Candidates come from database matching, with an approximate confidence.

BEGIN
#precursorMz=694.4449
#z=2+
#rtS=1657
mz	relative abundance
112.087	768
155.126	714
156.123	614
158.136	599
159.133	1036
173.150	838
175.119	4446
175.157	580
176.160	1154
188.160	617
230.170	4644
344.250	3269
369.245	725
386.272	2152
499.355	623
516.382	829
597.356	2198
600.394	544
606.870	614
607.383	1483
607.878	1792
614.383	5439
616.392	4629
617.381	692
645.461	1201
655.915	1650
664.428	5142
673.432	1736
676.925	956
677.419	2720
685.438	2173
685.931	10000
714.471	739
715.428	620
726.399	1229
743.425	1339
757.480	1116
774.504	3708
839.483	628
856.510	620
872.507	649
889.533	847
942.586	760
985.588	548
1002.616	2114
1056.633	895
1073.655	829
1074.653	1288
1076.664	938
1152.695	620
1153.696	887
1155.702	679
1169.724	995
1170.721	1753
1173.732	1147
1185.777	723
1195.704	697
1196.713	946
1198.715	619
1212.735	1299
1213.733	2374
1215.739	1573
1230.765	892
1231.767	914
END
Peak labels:
175.119: y1 +R
645.461: y3 +LK[TMT6plex]
774.504: y4 +E
889.533: y5 +D
1002.616: y6 +L
386.272: b1 +[TMT6plex]-R
499.355: b2 +L
614.383: b3 +D
743.425: b4 +E
856.510: b5 +L
607.383: b6++ +K[TMT6plex]
757.480: y4-NH3
872.507: y5-NH3
985.588: y6-NH3
597.356: b3-NH3
726.399: b4-NH3
839.483: b5-NH3
715.428: a4
685.438: parent-H2O++
685.931: parent-NH3++
600.394: int ELK[TMT6plex]
112.087: imm. R-NH3
230.170: whole tag
Match: [TMT6plex]-RLDELK[TMT6plex]R
How sure: 99%
Mods: a TMT 6/10/11-plex tag on the N-terminus and a TMT 6/10/11-plex tag on K6 | Calculated monoisotopic mass: 1386.8713 Da | Mass error: +2.9 ppm | Explained intensity: 48% | Bond coverage: 6 of 6 | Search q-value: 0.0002 | Precursor neutral mass: 1386.875 Da | Order not shown by the fragments: none

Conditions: The sample comes from Mus musculus. Experimental condition: material: skeletal muscle. Enzymatic digestion was performed using trypsin. Instrument for these spectra: Q Exactive HF.